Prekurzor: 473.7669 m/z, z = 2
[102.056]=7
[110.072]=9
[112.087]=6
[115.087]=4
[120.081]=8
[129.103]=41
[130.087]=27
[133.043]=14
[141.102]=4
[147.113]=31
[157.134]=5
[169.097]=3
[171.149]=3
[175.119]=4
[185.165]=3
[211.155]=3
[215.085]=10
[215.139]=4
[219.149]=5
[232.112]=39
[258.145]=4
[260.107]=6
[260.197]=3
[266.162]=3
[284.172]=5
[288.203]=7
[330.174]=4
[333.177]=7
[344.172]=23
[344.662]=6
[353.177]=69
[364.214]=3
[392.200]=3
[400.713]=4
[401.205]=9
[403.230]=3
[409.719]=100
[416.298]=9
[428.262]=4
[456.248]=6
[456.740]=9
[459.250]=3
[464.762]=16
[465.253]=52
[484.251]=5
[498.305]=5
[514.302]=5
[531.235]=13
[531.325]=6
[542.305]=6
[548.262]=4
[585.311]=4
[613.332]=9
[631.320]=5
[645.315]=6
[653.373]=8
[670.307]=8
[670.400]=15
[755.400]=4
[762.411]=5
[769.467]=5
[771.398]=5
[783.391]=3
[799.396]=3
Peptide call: C(+57.02)VRDRIK 0.95
Chemical formula: C38H71N15O11S | Precursor mass error: +1.5 ppm | Bonds covered: 5 of 6 | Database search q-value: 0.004 | Protein: Large ribosomal subunit protein eL34 (Rpl34, Q9D1R9) | Residues: 86-92 | Taxon: Mus musculus
Fragment matches: 147.113: y1, 260.197: y2, 416.298: y3, 531.325: y4, 260.107: b2, 531.235: b4, 344.172: b5++, 400.713: b6++, 129.103: y1-H2O, 130.087: y1-NH3, 514.302: y4-NH3, 670.400: y5-NH3, 769.467: y6-NH3, 670.307: b5-NH3, 783.391: b6-NH3, 392.200: b6-NH3++, 133.043: a1, 232.112: a2, 464.762: precursor-H2O++, 465.253: precursor-NH3++, 112.087: imm R-NH3

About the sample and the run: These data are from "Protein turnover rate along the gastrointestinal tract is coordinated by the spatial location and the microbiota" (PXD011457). Organism of origin: Mus musculus. Epithelial cells were lysed in boiling SDS buffer, digested with LysC by FASP and fractionated by SAX into pH fractions. Mucus samples were prepared by FASP with guanidinium chloride. Analysis was by nanoLC-MS/MS on a Q Exactive. MS2 fragmentation method: HCD.